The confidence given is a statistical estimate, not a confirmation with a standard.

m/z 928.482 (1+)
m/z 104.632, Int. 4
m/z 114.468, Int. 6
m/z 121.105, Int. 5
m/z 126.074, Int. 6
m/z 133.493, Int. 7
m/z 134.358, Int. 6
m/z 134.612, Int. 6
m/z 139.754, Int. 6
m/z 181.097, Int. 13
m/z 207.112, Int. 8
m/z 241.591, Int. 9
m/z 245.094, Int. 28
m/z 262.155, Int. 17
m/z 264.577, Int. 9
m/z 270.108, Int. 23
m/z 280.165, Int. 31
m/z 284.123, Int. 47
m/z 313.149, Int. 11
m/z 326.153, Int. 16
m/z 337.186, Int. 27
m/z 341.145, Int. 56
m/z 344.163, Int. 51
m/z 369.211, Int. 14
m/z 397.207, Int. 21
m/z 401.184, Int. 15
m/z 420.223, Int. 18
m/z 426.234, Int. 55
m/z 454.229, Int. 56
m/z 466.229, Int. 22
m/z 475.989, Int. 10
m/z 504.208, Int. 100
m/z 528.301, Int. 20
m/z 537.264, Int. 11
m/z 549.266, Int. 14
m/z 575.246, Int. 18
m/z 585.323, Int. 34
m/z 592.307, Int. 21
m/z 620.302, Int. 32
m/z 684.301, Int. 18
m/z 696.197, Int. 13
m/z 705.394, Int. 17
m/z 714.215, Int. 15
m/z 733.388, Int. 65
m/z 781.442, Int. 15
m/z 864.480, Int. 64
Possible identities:
  M[+15.9949]PVGPDAIL 0.99
Elemental formula: C41H69N9O13S
Calculated mass: 927.4736 Da
Backbone bonds with an ion: 5 of 8
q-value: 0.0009
Source protein: Large proline-rich protein BAG6 (BAG6, P46379)
Residues: 929-937
Neutral mass: 927.475 Da
Ion assignments:
m/z 104.632, Int. 4 (n/a)
m/z 114.468, Int. 6 (n/a)
m/z 121.105, Int. 5 (n/a)
m/z 126.074, Int. 6 (n/a)
m/z 133.493, Int. 7 (n/a)
m/z 134.358, Int. 6 (n/a)
m/z 134.612, Int. 6 (n/a)
m/z 139.754, Int. 6 (n/a)
m/z 181.097, Int. 13 (b2-CH4SO)
m/z 207.112, Int. 8 (n/a)
m/z 241.591, Int. 9 (n/a)
m/z 245.094, Int. 28 (b2)
m/z 262.155, Int. 17 (n/a)
m/z 264.577, Int. 9 (n/a)
m/z 270.108, Int. 23 (n/a)
m/z 280.165, Int. 31 (b3-CH4SO)
m/z 284.123, Int. 47 (n/a)
m/z 313.149, Int. 11 (n/a)
m/z 326.153, Int. 16 (n/a)
m/z 337.186, Int. 27 (b4-CH4SO)
m/z 341.145, Int. 56 (n/a)
m/z 344.163, Int. 51 (b3)
m/z 369.211, Int. 14 (n/a)
m/z 397.207, Int. 21 (n/a)
m/z 401.184, Int. 15 (b4)
m/z 420.223, Int. 18 (n/a)
m/z 426.234, Int. 55 (n/a)
m/z 454.229, Int. 56 (n/a)
m/z 466.229, Int. 22 (n/a)
m/z 475.989, Int. 10 (n/a)
m/z 504.208, Int. 100 (n/a)
m/z 528.301, Int. 20 (y5)
m/z 537.264, Int. 11 (n/a)
m/z 549.266, Int. 14 (b6-CH4SO)
m/z 575.246, Int. 18 (n/a)
m/z 585.323, Int. 34 (y6)
m/z 592.307, Int. 21 (n/a)
m/z 620.302, Int. 32 (b7-CH4SO)
m/z 684.301, Int. 18 (b7)
m/z 696.197, Int. 13 (n/a)
m/z 705.394, Int. 17 (n/a)
m/z 714.215, Int. 15 (n/a)
m/z 733.388, Int. 65 (b8-CH4SO)
m/z 781.442, Int. 15 (y8)
m/z 864.480, Int. 64 (parent-CH4SO)

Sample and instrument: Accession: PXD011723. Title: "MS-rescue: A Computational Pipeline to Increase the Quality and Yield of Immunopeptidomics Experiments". The sample under study is from Homo sapiens. Sample details: strain: Jurkat; material: cells; health: T-cell acute lymphoblastic leukemia; treatment: lysis with sodium deoxycholate; dose: 0.25% (w/v); extract: HLA class I immunoprecipitation (W6/32); fraction: pooled even fractions. No digest: the peptides were measured without adding a protease. Mass spectrometer: Orbitrap Fusion Lumos.